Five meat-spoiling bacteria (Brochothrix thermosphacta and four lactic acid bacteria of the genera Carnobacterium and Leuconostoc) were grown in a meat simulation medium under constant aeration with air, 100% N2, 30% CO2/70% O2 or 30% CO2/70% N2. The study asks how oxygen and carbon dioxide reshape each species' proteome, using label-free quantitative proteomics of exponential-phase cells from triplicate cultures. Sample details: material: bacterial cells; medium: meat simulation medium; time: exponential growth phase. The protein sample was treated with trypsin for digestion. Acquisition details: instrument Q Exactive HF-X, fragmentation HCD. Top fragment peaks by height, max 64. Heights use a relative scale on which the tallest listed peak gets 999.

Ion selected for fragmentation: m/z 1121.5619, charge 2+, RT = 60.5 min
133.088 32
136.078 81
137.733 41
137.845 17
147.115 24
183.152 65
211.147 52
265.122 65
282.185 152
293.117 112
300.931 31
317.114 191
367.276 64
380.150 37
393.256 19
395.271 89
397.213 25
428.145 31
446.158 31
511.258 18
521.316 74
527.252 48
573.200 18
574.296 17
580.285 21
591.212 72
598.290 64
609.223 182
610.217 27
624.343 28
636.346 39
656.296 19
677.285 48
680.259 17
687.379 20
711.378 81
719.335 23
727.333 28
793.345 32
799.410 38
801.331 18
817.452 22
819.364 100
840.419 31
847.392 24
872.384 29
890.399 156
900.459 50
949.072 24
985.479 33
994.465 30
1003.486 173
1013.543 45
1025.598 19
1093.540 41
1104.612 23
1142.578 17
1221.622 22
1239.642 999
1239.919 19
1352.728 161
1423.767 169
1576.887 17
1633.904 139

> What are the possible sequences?
1) YESGGDPIAIPELTYDQFVK - 99%

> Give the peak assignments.
147.115  y1
393.256  y3
521.316  y4
636.346  y5
799.410  y6
900.459  y7
1013.543  y8
1142.578  y9
1239.642  y10
1352.728  y11
1423.767  y12
1633.904  y14
817.452  y14 2+
293.117  b2
380.150  b3
609.223  b6
819.364  b8
890.399  b9
1003.486  b10
1221.622  y10-H2O
591.212  b6-H2O
872.384  b9-H2O
985.479  b10-H2O
265.122  a2
183.152  int. PI-CO
211.147  int. PI
282.185  int. PIA
317.114  int. SGGD
395.271  int. PIAI
397.213  int. DPIA
719.335  int. PELTYD
136.078  Imm-Y

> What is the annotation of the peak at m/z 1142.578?
The ion y9 accounts for m/z 1142.578: the last 9 residues (ELTYDQFVK), charge 1+.

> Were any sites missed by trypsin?
The peptide contains none.

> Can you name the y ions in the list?
y1, y3, y4, y5, y6, y7, y8, y9, y10, y11, y12 and y14.